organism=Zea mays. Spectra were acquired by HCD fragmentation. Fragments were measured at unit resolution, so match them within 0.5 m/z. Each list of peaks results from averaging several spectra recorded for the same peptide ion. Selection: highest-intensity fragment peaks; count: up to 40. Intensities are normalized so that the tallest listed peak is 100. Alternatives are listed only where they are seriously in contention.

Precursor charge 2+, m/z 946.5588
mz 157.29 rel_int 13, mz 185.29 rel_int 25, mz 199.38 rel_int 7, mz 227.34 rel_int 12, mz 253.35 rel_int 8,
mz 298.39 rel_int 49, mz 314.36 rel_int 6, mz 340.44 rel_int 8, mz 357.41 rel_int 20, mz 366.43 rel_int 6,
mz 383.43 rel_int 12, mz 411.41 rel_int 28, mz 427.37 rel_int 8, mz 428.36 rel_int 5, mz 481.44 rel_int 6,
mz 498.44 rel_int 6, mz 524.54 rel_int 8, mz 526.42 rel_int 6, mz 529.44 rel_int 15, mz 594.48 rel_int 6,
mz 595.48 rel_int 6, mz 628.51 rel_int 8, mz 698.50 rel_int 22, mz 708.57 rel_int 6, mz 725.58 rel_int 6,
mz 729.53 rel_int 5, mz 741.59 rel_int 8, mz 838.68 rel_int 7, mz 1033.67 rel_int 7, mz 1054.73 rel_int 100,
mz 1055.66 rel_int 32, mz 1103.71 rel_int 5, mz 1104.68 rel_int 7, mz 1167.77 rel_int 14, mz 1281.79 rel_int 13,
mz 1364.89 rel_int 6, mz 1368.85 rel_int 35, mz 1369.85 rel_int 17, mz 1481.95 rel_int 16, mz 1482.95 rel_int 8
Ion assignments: 1054.73 y10 | 298.39 b3 | 1368.85 y13 | 1055.66 y10 13C | 411.41 b4 | 185.29 b2 | 357.41 y3 | 1369.85 y13 13C | 1481.95 y14 | 529.44 y5 | 1167.77 y11 | 1281.79 y12 | 157.29 a2 | 383.43 a4 | 741.59 y7 | 524.54 b5 | 340.44 y3-NH3 | 628.51 y6 | 1482.95 y14 13C | 838.68 b8 | 594.48 b6-NH3 | 708.57 b7-NH3 | 725.58 b7
Shortlist: {"AILLLSNIPSELVGDPIK": 0.99}
PTMs: none
Monoisotopic mass: 1891.1030 Da
Explained intensity: 78%
Backbone bonds with an ion: 11 of 17
Residues whose order the peaks leave open: A1-I2, P9-E11, G14-D15, P16-K18